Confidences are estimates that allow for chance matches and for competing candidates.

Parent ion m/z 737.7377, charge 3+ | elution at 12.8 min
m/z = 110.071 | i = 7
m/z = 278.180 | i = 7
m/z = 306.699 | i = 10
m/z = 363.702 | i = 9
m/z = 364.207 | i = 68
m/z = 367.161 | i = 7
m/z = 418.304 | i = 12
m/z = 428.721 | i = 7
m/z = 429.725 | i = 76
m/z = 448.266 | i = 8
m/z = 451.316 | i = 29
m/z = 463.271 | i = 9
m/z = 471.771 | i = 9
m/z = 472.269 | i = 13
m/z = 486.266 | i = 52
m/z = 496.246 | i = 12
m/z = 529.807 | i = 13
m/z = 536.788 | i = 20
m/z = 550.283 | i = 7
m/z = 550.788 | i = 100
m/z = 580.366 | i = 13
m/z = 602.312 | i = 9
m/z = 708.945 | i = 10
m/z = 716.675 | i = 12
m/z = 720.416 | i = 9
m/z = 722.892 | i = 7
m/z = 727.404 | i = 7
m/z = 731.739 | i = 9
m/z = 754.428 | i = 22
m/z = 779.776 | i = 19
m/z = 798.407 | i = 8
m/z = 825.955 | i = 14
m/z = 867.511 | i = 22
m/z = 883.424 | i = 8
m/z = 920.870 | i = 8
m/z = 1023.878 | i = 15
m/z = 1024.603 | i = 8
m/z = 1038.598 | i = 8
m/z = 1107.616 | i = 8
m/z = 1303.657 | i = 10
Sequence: (tmtpro)-LHGDMLEMILSSEK(tmtpro)
Reliability: 99%
PTMs: a TMTpro tag on the N-terminus and a TMTpro tag on K14
Formula: C84[13C]14H165N19[15N]4O29S2
Calculated monoisotopic mass: 2210.1936 Da
Bonds covered: 11 of 13
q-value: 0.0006
Order not shown by the fragments: M8-I9
Assignments:
| m/z | ion |
|---|---|
| 110.071 | imm H |
| 278.180 | b2++ |
| 306.699 | b3++ |
| 364.207 | b4++ |
| 418.304 | b1 |
| 429.725 | b5++ |
| 451.316 | y1 |
| 486.266 | b6++ |
| 550.788 | b7++ |
| 580.366 | y2 |
| 727.404 | b4 |
| 731.739 | prec-H2O+++ |
| 754.428 | y4 |
| 867.511 | y5 |

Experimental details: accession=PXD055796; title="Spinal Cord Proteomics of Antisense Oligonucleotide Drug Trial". The specimen is from Homo sapiens. The sample: run type: fraction series; material: spinal cord tissue; extract: high-pH reversed-phase peptide fraction; fraction: 06. Proteolysis was carried out with trypsin. The instrument in this experiment was Orbitrap Astral; ions were fragmented by HCD.